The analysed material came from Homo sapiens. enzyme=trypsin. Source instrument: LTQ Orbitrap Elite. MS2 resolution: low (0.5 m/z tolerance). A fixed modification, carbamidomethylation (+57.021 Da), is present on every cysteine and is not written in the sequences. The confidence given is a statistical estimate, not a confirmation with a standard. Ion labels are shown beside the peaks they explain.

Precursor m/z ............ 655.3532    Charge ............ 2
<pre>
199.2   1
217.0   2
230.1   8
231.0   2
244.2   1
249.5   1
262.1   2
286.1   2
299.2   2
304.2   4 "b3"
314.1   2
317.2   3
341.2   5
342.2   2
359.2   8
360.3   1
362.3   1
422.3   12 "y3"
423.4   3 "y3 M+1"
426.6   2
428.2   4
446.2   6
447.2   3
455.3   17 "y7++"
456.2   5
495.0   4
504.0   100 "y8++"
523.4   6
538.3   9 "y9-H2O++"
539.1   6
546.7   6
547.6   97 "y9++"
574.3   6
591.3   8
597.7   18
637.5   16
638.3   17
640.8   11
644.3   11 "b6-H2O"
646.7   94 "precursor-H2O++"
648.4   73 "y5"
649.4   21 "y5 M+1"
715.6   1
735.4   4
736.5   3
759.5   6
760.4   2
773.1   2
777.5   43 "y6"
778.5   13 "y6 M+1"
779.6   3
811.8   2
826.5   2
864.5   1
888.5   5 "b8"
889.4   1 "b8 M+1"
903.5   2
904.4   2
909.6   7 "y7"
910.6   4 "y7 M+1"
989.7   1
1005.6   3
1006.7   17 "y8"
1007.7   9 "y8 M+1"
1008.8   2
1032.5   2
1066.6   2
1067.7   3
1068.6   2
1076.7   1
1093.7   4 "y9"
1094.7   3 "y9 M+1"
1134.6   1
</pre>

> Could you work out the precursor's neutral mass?
The value is 1308.692 Da, the product of (m/z − 1.00728) and 2.

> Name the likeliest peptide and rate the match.
SESPK[+4.0251]EPEQLR[+6.0201] (confident, 99%)

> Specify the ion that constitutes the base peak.
The m/z 504.0 peak is y8++, meaning the last 8 residues (PKEPEQLR), charge 2+.